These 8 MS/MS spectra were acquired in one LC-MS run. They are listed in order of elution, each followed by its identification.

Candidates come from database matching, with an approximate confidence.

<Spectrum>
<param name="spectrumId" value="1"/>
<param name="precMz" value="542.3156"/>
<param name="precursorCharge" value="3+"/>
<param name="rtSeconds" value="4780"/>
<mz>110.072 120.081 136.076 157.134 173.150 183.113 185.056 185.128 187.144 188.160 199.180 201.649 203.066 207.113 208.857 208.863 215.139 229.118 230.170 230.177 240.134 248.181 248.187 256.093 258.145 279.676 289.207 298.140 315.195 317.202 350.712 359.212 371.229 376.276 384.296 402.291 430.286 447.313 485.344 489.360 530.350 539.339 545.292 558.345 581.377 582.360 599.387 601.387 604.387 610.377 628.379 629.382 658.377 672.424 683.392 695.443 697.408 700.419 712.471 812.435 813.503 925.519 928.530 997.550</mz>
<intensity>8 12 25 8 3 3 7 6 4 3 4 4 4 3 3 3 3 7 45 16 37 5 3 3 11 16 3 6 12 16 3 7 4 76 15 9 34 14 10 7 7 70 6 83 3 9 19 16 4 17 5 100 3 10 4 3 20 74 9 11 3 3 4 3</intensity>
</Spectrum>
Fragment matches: y1 +K(tmt) (376.276), y2 +Y (539.339), y3 +A (610.377), y4 +S (697.408), y5 +D (812.435), y6 +L (925.519), b1 +(tmt)-S (317.202), b2 +I (430.286), b3 +Q (558.345), b4 +A (629.382), b5 +A (700.419), b6 +L (813.503), b7 +D (928.530), b5-NH3 (683.392), b8-H2O (997.550), a1 (289.207), a2 (402.291), a3 (530.350), a4 (601.387), a5 (672.424), internal-AL-CO (157.134), internal-DS-H2O (185.056), internal-AL (185.128), internal-DS (203.066), internal-LD (229.118), imm(Y) (136.076), whole tag (230.170)
Likeliest peptide: (tmt)-SIQAALDSAYK(tmt) (prob. 99%)
Modifications: a TMT 6/10/11-plex tag on the N-terminus and a TMT 6/10/11-plex tag on K11
Formula: C67[13C]8H123N15[15N]2O22
Species: Homo sapiens
Measured neutral mass: 1623.925 Da

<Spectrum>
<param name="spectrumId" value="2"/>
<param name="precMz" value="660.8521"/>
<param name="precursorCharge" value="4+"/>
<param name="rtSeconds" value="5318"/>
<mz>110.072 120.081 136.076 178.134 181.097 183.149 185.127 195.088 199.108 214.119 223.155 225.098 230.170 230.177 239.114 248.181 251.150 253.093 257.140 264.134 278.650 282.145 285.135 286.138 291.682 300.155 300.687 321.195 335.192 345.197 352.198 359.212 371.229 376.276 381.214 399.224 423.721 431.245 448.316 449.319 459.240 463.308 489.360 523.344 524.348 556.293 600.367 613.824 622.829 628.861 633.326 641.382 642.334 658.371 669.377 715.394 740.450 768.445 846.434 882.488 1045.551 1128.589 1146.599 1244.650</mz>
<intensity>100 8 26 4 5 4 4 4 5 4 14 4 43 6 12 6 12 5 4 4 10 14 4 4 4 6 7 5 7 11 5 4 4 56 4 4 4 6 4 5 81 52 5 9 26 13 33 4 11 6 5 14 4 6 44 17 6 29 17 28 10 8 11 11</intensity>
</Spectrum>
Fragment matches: y1 +K(tmt) (376.276), y2 +S (463.308), y3 +H (600.367), y3++ (300.687), y4 +D (715.394), y5 +M (846.434), y5++ (423.721), y9 (1244.650), y9++ (622.829), b1 +(tmt)-D (345.197), b2 +N (459.240), b3 +P (556.293), b4 +L (669.377), b5 +V (768.445), b6 +N (882.488), b7 +Y (1045.551), b8 +T (1146.599), b9++ +H (642.334), y2-H2O++ (223.155), y3-H2O++ (291.682), y9-H2O++ (613.824), b8-H2O (1128.589), b9-H2O++ (633.326), a2 (431.245), a4 (641.382), a5 (740.450), internal-PT-H2O (181.097), internal-PT (199.108), internal-VN (214.119), internal-HS (225.098), internal-TH (239.114), internal-HL (251.150), internal-DH (253.093), internal-PTT-H2O (282.145), internal-PTT (300.155), internal-THL (352.198), internal-PTTV (399.224), imm(H) (110.072), imm(Y) (136.076), whole tag (230.170)
Likeliest peptide: (tmt)-DNPLVNYTHLPTTVMDHSK(tmt) (prob. 99%)
Modifications: a TMT 6/10/11-plex tag on the N-terminus and a TMT 6/10/11-plex tag on K19
Formula: C111[13C]8H188N28[15N]2O35S
Species: Homo sapiens
Measured neutral mass: 2639.379 Da

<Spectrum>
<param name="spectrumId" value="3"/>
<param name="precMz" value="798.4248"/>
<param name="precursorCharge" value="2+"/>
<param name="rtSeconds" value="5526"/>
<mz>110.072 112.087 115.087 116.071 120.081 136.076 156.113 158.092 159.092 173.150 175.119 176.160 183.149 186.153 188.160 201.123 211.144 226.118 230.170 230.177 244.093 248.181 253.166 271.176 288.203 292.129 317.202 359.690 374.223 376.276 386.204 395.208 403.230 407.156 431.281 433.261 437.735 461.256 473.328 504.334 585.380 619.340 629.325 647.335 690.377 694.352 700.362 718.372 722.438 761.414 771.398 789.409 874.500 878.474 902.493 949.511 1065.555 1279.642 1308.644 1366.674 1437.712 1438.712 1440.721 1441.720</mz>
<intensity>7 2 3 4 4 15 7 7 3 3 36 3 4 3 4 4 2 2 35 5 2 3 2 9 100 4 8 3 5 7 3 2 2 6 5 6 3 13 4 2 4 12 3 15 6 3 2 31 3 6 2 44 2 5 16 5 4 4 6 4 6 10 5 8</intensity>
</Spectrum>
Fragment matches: y1 +R (175.119), y2 +I (288.203), y3 +D (403.230), y5 +YQ (694.352), y7 +AI (878.474), y8 +A (949.511), y11 +GSW (1279.642), b1 +(tmt)-S (317.202), b2 +G (374.223), b3 +S (461.256), b4 +W (647.335), b5 +A (718.372), b6 +A (789.409), b7 +I (902.493), b8 +Y (1065.555), b10 +QD (1308.644), y1-NH3 (158.092), y2-NH3 (271.176), y3-NH3 (386.204), b4-H2O (629.325), b5-H2O (700.362), b6-H2O (771.398), a3 (433.261), a4 (619.340), a5 (690.377), a6 (761.414), a7 (874.500), internal-QD (244.093), internal-YQ (292.129), internal-YQD (407.156), imm(R-NH3) (112.087), imm(Y) (136.076), imm(W) (159.092), whole tag (230.170)
Likeliest peptide: (tmt)-SGSWAAIYQDIR (prob. 99%)
Modifications: a TMT 6/10/11-plex tag on the N-terminus
Formula: C69[13C]4H111N18[15N]O21
Species: Homo sapiens
Measured neutral mass: 1594.835 Da

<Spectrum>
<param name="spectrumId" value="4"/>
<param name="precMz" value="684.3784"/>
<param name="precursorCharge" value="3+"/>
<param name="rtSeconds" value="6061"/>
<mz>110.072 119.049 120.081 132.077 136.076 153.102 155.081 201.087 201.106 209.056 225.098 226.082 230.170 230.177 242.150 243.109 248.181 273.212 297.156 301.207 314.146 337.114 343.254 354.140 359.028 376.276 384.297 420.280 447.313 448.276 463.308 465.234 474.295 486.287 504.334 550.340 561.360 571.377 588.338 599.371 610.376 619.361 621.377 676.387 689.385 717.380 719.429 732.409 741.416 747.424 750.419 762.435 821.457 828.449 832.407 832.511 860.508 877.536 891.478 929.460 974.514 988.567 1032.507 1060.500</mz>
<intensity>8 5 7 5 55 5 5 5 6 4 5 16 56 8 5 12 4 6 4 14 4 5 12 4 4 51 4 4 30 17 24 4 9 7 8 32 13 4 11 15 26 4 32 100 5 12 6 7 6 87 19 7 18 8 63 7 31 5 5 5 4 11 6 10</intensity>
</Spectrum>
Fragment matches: y1 +K(tmt) (376.276), y2 +S (463.308), y3 +S (550.340), y4 +A (621.377), y5 +E (750.419), y6 +A (821.457), b1 +(tmt)-A (301.207), b2 +F (448.276), b3 +L (561.360), b4 +D (676.387), b5 +A (747.424), b6 +L (860.508), b7 +Q (988.567), y5-H2O (732.409), a1 (273.212), a2 (420.280), a5 (719.429), a6 (832.511), internal-AE (201.087), internal-LQ (242.150), internal-QN (243.109), internal-NQA (314.146), imm(F) (120.081), whole tag (230.170)
Likeliest peptide: (tmt)-AFLDALQNQAEASSK(tmt) (prob. 99%)
Modifications: a TMT 6/10/11-plex tag on the N-terminus and a TMT 6/10/11-plex tag on K15
Formula: C84[13C]8H149N21[15N]2O29
Species: Homo sapiens
Measured neutral mass: 2050.113 Da

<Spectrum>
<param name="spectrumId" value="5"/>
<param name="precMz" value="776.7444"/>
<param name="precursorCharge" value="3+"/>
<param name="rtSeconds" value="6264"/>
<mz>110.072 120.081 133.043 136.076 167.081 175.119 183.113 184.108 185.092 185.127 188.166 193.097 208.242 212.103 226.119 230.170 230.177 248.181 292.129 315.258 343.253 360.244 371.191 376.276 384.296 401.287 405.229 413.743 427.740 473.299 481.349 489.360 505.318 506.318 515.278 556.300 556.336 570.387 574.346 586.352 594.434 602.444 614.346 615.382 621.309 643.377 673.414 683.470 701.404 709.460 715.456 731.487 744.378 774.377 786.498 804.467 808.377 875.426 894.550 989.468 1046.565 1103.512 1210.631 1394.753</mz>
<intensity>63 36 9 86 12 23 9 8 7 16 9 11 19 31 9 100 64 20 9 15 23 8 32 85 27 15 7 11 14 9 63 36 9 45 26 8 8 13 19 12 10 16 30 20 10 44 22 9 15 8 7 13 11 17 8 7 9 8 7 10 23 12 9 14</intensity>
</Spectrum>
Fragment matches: y1 +K(tmt) (376.276), y2 +L (489.360), y3 +L (602.444), y4 +E (731.487), y5 +Y (894.550), b3 +(tmt)-NGN (515.278), b4 +V (614.346), b5 +C(cam) (774.377), b6 +T (875.426), b7 +N (989.468), b8 +N (1103.512), a4 (586.352), imm(C(cam)) (133.043), imm(Y) (136.076), whole tag (230.170)
Likeliest peptide: (tmt)-NGNVC(cam)TNNISMYELLK(tmt) (prob. 99%)
Modifications: a TMT 6/10/11-plex tag on the N-terminus, carbamidomethylation on C5 and a TMT 6/10/11-plex tag on K16
Formula: C94[13C]8H168N24[15N]2O31S2
Species: Homo sapiens
Measured neutral mass: 2327.211 Da

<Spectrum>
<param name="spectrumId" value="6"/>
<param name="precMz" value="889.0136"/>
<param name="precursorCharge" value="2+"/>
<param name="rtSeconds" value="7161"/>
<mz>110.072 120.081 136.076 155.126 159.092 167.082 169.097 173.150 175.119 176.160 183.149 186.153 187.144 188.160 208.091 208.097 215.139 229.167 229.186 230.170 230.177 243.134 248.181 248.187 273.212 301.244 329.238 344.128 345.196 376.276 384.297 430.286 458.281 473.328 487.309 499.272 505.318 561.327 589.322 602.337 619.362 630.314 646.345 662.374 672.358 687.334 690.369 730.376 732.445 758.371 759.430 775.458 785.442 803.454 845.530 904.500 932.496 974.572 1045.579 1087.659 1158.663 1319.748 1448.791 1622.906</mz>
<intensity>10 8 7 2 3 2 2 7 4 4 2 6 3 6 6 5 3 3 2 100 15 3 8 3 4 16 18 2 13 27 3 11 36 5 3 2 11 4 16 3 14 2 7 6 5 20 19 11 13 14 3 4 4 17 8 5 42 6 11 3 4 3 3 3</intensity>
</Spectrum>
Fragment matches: y1 +K(tmt) (376.276), y2 +E (505.318), y3 +N (619.362), y4 +L (732.445), y5 +I (845.530), y6 +E (974.572), y7 +L (1087.659), y9 +MT (1319.748), y10 +E (1448.791), b1 +(tmt)-V (329.238), b2 +E (458.281), b3 +M (589.322), b4 +T (690.369), b5 +L (803.454), b6 +E (932.496), b7 +I (1045.579), b8 +L (1158.663), y2-H2O (487.309), y3-NH3 (602.337), b4-H2O (672.358), b5-H2O (785.442), a1 (301.244), a2 (430.286), a3 (561.327), a4 (662.374), a5 (775.458), a6 (904.500), internal-TL-CO (187.144), internal-TL (215.139), internal-LE (243.134), whole tag (230.170)
Likeliest peptide: (tmt)-VEMTLEILNEK(tmt) (prob. 99%)
Modifications: a TMT 6/10/11-plex tag on the N-terminus and a TMT 6/10/11-plex tag on K11
Formula: C73[13C]8H139N15[15N]2O24S
Species: Homo sapiens
Measured neutral mass: 1776.013 Da

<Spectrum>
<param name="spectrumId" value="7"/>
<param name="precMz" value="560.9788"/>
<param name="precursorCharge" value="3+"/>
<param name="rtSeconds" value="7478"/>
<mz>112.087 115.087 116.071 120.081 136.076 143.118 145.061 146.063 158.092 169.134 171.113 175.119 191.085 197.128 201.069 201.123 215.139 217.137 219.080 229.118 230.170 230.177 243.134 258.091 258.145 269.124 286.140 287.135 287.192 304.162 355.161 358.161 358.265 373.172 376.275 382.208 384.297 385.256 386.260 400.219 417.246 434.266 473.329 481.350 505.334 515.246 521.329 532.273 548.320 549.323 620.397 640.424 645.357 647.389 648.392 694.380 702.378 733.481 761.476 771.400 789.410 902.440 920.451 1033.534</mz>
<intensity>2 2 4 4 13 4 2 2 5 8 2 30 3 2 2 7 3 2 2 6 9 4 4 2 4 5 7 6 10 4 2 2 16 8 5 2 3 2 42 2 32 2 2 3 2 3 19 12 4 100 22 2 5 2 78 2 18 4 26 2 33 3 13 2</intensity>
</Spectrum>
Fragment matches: y1 +R (175.119), y2 +E (304.162), y3 +L (417.246), y4 +D (532.273), y5 +L (645.357), y6 +G (702.378), y7 +S (789.410), y8 +M (920.451), y9 +L (1033.534), b1 +(tmt)-G (287.192), b2 +V (386.260), b3 +Y (549.323), b4 +V (648.392), b5 +L (761.476), y1-NH3 (158.092), y2-NH3 (287.135), y3-NH3 (400.219), y4-NH3 (515.246), y7-H2O (771.400), y8-H2O (902.440), a2 (358.265), a3 (521.329), a4 (620.397), a5 (733.481), internal-GL-CO (143.118), internal-SG (145.061), internal-GL (171.113), internal-MS-CO (191.085), internal-MS-H2O (201.069), internal-LD-CO (201.123), internal-LE-CO (215.139), internal-MS (219.080), internal-LD (229.118), internal-LE (243.134), internal-SGL (258.145), internal-GLD (286.140), internal-DLE (358.161), internal-SGLD (373.172), imm(R-NH3) (112.087), imm(Y) (136.076), whole tag (230.170)
Likeliest peptide: (tmt)-GVYVLMSGLDLER (prob. 99%)
Modifications: a TMT 6/10/11-plex tag on the N-terminus
Formula: C72[13C]4H126N17[15N]O22S
Species: Homo sapiens
Measured neutral mass: 1679.915 Da

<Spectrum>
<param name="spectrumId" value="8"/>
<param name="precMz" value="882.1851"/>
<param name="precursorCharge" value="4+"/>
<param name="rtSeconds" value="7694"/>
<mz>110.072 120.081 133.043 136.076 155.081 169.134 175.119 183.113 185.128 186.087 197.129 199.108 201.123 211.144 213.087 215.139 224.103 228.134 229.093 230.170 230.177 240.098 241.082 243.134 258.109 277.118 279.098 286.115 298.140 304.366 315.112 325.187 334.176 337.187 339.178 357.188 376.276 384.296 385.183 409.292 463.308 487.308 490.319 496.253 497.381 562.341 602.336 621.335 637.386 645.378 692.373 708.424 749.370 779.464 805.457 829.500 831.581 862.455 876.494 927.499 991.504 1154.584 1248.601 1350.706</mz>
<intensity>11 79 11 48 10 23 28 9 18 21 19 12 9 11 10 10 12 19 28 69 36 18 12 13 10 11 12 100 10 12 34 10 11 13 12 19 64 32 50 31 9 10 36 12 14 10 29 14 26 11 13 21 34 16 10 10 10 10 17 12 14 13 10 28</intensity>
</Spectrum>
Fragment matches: y1 +K(tmt) (376.276), y2 +N (490.319), y3 +F (637.386), y4 +A (708.424), y5 +A (779.464), b3 +(tmt)-VGT (487.308), b4 +D (602.336), b5 +M(ox) (749.370), b6 +L (862.455), b7 +E (991.504), b9 +EQ (1248.601), b7-CH4SO (927.499), imm(F) (120.081), imm(Y) (136.076), whole tag (230.170)
Likeliest peptide: (tmt)-VGTDM(ox)LEEQITAFEDYVQSMDVAAFNK(tmt) (prob. 90%)
Modifications: a TMT 6/10/11-plex tag on the N-terminus, oxidation on M5 and a TMT 6/10/11-plex tag on K27
Formula: C149[13C]8H243N33[15N]2O52S2
Species: Homo sapiens
Measured neutral mass: 3524.711 Da

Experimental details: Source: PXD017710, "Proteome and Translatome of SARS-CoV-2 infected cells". Origin (species): Homo sapiens. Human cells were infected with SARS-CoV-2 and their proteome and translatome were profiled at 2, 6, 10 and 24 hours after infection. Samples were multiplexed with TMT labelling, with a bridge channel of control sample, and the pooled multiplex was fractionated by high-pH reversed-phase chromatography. Sample details: run type: fraction series; material: cells; fraction: 5. The peptides come from proteins digested with trypsin. Tandem mass spectra were obtained on Q Exactive HF by means of HCD fragmentation.